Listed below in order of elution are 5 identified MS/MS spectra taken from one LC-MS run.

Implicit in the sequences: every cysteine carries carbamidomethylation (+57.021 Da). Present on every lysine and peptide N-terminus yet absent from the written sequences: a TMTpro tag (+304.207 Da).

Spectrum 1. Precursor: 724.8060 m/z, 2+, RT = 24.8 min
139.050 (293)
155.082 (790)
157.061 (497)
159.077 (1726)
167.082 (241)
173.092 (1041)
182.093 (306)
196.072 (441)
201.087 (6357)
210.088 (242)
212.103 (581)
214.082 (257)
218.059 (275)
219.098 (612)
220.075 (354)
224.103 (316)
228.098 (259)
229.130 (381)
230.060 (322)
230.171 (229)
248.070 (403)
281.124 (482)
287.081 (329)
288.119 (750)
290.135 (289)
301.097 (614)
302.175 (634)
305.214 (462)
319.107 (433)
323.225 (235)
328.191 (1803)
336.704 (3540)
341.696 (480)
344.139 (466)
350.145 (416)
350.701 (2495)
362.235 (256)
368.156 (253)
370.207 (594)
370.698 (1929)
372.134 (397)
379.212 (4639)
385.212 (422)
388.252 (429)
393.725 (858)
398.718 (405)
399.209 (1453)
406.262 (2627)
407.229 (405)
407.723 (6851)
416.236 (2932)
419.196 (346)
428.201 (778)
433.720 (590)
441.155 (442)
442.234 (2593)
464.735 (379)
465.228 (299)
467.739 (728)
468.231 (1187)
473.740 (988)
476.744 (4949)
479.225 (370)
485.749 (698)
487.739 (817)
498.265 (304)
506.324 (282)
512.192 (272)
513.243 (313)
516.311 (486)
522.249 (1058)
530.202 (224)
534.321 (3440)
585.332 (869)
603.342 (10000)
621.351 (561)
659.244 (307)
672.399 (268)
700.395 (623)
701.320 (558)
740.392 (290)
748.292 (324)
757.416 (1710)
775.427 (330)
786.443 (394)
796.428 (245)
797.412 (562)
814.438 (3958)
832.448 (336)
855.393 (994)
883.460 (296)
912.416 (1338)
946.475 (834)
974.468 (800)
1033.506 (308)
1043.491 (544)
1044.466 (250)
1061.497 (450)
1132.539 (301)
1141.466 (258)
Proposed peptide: TQS[Phospho]PGGCSAEA (99%)
Annotated peaks: 219.098 y2, 290.135 y3, 748.292 y8, 406.262 b1, 534.321 b2, 701.320 b3, 855.393 b5, 912.416 b6, 201.087 y2-H2O, 516.311 b2-H2O, 603.342 b3-H3PO4, 700.395 b4-H3PO4, 757.416 b5-H3PO4, 814.438 b6-H3PO4, 974.468 b7-H3PO4, 1061.497 b8-H3PO4, 1141.466 b8-H2O, 1132.539 b9-H3PO4, 506.324 a2, 212.103 int PGG, 288.119 int SAE, 301.097 int CSA-H2O, 319.107 int CSA, 372.134 int PGGC, 530.202 int PGGCSA, 305.214 whole tag

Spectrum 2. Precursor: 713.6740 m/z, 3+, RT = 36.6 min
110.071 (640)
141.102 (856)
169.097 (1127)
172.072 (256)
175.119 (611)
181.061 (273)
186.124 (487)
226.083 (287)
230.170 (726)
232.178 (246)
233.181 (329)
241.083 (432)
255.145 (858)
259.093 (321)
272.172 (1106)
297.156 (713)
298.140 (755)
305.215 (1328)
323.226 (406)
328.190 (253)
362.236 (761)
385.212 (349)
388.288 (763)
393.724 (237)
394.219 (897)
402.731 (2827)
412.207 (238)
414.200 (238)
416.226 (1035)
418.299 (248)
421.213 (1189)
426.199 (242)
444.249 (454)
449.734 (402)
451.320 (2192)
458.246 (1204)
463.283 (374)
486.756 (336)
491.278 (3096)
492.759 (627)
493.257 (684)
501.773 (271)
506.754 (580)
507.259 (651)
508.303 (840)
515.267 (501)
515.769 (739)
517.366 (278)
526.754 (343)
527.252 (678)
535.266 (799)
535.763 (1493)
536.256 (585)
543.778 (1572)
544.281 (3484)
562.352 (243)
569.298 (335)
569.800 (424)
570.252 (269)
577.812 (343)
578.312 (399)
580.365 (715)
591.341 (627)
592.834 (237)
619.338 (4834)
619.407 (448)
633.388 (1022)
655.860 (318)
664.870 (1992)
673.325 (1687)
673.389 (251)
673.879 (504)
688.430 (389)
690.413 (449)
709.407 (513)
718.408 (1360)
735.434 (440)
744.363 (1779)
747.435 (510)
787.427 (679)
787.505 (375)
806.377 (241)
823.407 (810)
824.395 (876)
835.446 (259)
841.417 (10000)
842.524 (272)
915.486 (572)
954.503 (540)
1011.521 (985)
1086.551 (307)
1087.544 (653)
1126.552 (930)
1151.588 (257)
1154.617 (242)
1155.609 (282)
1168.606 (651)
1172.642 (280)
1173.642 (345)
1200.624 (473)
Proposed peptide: GEQVS[Phospho]QN[Deamidated]GLPAEQGSPR (90%)
Annotated peaks: 175.119 y1, 272.172 y2, 416.226 y4, 544.281 y5, 673.325 y6, 744.363 y7, 841.417 y8, 421.213 y8++, 954.503 y9, 1011.521 y10, 1126.552 y11, 362.236 b1, 491.278 b2, 619.338 b3, 718.408 b4, 255.145 y2-NH3, 527.252 y5-NH3, 823.407 y8-H2O, 824.395 y8-NH3, 412.207 y8-H2O++, 787.427 b5-H3PO4, 915.486 b6-H3PO4, 1087.544 b8-H3PO4, 1200.624 b9-H3PO4, 463.283 a2, 591.341 a3, 690.413 a4, 141.102 int PA-CO, 169.097 int PA, 298.140 int PAE, 414.200 int QN[Deamidated]GL, 426.199 int PAEQ, 570.252 int PAEQGS, 305.215 whole tag

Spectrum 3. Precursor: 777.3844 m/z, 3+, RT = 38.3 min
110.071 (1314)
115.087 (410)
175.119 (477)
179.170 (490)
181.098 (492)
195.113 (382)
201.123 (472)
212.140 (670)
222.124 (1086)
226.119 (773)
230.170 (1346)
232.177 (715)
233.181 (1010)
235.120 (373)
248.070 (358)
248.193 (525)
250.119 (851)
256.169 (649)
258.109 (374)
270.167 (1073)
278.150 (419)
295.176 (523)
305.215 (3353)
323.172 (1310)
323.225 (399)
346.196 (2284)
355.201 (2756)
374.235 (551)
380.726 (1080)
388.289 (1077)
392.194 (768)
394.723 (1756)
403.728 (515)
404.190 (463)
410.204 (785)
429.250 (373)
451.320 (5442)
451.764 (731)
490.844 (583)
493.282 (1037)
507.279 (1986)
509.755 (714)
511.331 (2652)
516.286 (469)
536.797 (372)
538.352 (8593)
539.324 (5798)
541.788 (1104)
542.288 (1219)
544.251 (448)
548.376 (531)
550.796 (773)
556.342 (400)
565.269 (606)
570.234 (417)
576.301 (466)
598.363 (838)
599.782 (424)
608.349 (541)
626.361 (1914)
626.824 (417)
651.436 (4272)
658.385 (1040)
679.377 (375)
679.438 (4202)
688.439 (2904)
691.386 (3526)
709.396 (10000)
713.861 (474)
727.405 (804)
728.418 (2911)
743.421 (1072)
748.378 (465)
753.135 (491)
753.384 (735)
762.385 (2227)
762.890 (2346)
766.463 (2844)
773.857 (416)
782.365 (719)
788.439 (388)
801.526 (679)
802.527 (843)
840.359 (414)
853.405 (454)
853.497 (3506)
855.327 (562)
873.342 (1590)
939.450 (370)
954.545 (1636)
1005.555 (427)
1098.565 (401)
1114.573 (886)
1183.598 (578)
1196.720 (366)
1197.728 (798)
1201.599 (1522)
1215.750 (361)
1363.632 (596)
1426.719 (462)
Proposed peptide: PHST[Phospho]PPQSCTSDLSK (90%); PHS[Phospho]TPPQSCTSDLSK (5%)
Annotated peaks (best match): 451.320 y1, 538.352 y2, 651.436 y3, 766.463 y4, 853.497 y5, 954.545 y6, 1114.573 y7, 1201.599 y8, 1426.719 y10, 713.861 y10++, 762.385 y11++, 539.324 b2, 270.167 b2++, 626.361 b3, 404.190 b4++, 565.269 b7++, 840.359 b12++, 1183.598 y8-H2O, 753.384 y11-H2O++, 608.349 b3-H2O, 709.396 b4-H3PO4, 355.201 b4-H3PO4++, 403.728 b5-H3PO4++, 516.286 b7-H3PO4++, 599.782 b8-H2O++, 511.331 a2, 598.363 a3, 195.113 int PP, 201.123 int LS, 226.119 int PQ, 248.070 int SC, 323.172 int PPQ, 410.204 int PPQS, 570.234 int PPQSC, 110.071 imm H, 305.215 whole tag, 762.890 y11++ M+1

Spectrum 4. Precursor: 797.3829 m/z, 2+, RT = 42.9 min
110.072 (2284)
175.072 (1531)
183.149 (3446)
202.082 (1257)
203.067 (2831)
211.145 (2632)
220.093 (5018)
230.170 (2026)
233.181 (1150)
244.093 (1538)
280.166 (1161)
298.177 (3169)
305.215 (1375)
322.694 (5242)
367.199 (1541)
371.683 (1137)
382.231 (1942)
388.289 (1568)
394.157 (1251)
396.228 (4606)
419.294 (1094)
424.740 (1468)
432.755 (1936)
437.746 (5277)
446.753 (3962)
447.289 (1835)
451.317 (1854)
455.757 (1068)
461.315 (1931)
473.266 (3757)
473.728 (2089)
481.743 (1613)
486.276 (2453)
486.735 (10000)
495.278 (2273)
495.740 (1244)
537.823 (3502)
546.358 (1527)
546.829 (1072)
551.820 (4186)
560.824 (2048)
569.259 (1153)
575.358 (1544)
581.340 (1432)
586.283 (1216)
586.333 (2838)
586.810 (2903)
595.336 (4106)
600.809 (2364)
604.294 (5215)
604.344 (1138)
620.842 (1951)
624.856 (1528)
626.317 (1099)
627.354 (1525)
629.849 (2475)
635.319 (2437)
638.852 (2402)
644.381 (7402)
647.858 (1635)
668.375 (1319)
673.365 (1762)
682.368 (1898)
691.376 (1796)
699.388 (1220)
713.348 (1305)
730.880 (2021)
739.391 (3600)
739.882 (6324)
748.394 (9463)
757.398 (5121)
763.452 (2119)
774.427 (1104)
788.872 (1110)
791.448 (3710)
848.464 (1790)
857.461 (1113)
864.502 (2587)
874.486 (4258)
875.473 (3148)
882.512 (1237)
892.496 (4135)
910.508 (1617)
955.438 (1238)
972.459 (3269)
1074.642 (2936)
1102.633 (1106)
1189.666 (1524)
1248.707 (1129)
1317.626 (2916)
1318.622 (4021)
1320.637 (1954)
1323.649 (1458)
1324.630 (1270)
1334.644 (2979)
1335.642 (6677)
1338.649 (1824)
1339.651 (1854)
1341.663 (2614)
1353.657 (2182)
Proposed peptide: RNS[Phospho]FTPLSSSN (99%)
Annotated peaks: 220.093 y2, 394.157 y4, 604.294 y6, 461.315 b1, 575.358 b2, 495.740 b5++, 600.809 b7++, 202.082 y2-H2O, 203.067 y2-NH3, 586.283 y6-H2O, 644.381 b3-H3PO4, 791.448 b4-H3PO4, 892.496 b5-H3PO4, 972.459 b5-H2O, 446.753 b5-H3PO4++, 486.735 b5-H2O++, 495.278 b6-H3PO4++, 1102.633 b7-H3PO4, 551.820 b7-H3PO4++, 1189.666 b8-H3PO4, 595.336 b8-H3PO4++, 635.319 b8-H2O++, 638.852 b9-H3PO4++, 682.368 b10-H3PO4++, 748.394 p-H3PO4++, 788.872 p-NH3++, 280.166 int PLS-H2O, 298.177 int PLS, 305.215 whole tag

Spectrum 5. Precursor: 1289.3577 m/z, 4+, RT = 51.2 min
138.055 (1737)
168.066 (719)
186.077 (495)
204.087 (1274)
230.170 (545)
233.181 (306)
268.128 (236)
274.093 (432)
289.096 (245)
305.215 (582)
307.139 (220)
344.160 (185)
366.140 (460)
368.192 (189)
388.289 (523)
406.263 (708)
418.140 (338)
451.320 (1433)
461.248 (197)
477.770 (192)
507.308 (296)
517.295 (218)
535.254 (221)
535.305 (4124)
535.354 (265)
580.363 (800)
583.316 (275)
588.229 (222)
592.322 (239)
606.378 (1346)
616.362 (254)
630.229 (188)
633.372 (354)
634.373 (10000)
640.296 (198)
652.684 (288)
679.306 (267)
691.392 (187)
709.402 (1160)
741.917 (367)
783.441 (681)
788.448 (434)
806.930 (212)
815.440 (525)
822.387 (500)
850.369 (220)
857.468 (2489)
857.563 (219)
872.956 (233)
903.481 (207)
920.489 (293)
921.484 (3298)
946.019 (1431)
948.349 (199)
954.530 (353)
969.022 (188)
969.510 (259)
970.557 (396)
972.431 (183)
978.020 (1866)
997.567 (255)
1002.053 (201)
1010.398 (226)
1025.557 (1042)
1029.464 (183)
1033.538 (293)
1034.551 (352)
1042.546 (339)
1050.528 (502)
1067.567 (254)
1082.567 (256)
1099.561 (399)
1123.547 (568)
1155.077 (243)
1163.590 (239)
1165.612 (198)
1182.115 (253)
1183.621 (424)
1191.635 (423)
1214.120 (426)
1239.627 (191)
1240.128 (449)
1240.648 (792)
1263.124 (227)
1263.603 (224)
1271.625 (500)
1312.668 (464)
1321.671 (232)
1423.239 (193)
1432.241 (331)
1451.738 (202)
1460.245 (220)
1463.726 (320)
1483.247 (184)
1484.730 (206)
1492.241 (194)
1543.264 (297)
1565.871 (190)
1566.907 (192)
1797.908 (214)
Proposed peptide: TEVPGS[Phospho]PAGTEGNCQEATGPSTVDTQNEPLDM[Oxidation]KEPDEEK selected as M+1 (95%)
Annotated peaks: 451.320 y1, 580.363 y2, 709.402 y3, 921.484 y5, 461.248 y5++, 1050.528 y6, 741.917 y7++, 815.440 y8++, 872.956 y9++, 978.020 y11++, 1042.546 y12++, 1099.561 y13++, 1163.590 y14++, 1214.120 y15++, 1271.625 y16++, 1463.726 y20++, 1492.241 y21++, 406.263 b1, 535.305 b2, 634.373 b3, 788.448 b5, 1123.547 b8, 691.392 y3-H2O, 903.481 y5-H2O, 1565.871 y8-CH4SO, 783.441 y8-CH4SO++, 806.930 y8-NH3++, 920.489 y10-H2O++, 946.019 y11-CH4SO++, 969.022 y11-H2O++, 969.510 y11-NH3++, 1033.538 y12-H2O++, 1067.567 y13-CH4SO++, 1155.077 y14-NH3++, 1182.115 y15-CH4SO++, 1239.627 y16-CH4SO++, 1263.124 y16-NH3++, 1460.245 y21-CH4SO++, 1483.247 y21-H2O++, 517.295 b2-H2O, 616.362 b3-H2O, 857.468 b6-H3PO4, 954.530 b7-H3PO4, 1025.557 b8-H3PO4, 1183.621 b10-H3PO4, 1263.603 b10-H2O, 1312.668 b11-H3PO4, 507.308 a2, 606.378 a3, 289.096 int CQ, 418.140 int CQE, 1034.551 int PLDM[Oxidation]KE, 305.215 whole tag, 1240.128 y16-CH4SO++ M+1

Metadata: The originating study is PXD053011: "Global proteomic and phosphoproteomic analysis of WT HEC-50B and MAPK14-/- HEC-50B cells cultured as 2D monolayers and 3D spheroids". The biological source of the sample is Homo sapiens. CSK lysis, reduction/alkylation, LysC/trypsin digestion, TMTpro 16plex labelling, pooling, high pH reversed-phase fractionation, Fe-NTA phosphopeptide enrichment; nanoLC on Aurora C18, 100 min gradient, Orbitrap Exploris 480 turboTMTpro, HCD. Sample details: strain: HEC-50B; material: cells; time: 12 days culture; extract: phosphopeptides (Fe-NTA enrichment); mixed conditions: wild type and MAPK14 knockout, 2D monolayer and 3D spheroid; fraction: 3. The digestion used trypsin. Instrument used: Orbitrap Exploris 480. Fragmentation used: HCD.